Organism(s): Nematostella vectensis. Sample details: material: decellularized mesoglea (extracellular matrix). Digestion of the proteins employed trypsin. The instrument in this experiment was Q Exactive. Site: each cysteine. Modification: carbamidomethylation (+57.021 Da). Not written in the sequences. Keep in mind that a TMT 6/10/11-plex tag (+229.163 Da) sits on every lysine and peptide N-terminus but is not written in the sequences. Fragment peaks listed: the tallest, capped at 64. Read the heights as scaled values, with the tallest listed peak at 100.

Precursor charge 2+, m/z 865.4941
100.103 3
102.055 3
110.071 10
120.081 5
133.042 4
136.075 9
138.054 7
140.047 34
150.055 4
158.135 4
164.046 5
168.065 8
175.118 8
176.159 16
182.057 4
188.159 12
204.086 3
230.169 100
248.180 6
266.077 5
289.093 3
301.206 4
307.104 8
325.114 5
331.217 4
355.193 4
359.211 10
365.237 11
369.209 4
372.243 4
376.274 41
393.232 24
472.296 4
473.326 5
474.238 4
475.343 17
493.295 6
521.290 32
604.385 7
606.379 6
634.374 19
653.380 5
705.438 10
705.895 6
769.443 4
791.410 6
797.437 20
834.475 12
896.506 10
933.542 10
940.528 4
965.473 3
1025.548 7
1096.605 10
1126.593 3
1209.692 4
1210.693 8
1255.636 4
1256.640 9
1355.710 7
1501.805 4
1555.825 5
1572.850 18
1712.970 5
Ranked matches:
1) YQLYVETEVK: secure
Elemental formula: C75[13C]8H130N14[15N]2O23
Mass error: +1.9 ppm
Matched intensity: 57%
Bonds covered: 9 of 9
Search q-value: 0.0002
Neutral mass: 1728.974 Da
Residues the ladder does not order: none
Annotated peaks:
| m/z | ion |
|---|---|
| 230.169 | whole tag |
| 376.274 | y1 |
| 521.290 | b2 |
| 393.232 | b1 |
| 797.437 | b4 |
| 634.374 | b3 |
| 475.343 | y2 |
| 834.475 | y5 |
| 365.237 | a1 |
| 1096.605 | y7 |
| 933.542 | y6 |
| 896.506 | b5 |
| 705.438 | y4 |
| 136.075 | imm. Y |
| 1025.548 | b6 |
| 604.385 | y3 |
| 606.379 | a3 |
| 493.295 | a2 |
| 1255.636 | b8 |
| 769.443 | a4 |
| 1209.692 | y8 |
| 102.055 | imm. E |
| 1126.593 | b7 |